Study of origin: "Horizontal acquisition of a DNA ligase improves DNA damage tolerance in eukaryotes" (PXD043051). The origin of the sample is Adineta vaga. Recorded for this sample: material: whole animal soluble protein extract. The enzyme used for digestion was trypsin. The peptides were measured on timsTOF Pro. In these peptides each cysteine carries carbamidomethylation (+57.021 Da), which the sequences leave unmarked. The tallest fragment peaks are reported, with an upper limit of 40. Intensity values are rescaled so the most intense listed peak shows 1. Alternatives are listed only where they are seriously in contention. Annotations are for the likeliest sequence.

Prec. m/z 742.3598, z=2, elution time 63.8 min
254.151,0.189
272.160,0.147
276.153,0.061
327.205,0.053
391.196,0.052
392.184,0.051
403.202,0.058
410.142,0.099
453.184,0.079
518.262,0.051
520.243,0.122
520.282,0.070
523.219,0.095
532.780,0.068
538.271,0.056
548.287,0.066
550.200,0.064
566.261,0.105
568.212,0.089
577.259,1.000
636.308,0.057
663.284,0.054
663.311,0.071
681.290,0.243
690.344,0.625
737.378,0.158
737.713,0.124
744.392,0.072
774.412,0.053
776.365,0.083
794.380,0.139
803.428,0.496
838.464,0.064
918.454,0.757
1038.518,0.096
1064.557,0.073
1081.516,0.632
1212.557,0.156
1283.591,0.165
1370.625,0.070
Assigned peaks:
mz,ion
577.26,y5
918.45,y8
1081.52,y9
690.34,y6
803.43,y7
681.29,b6
254.15,b3-H2O
1283.59,y11
1212.56,y10
272.16,b3
794.38,b7
520.24,y4
566.26,b5
523.22,int MYDL
776.37,b7-H2O
453.18,int SAMY
1370.63,y12
403.20,b4
538.27,a5
663.28,b6-H2O
391.20,y3
392.18,int YDL
Peptide: ISAMYDLIGETDR, 0.70; or ISAMYDLLGETDR, 0.30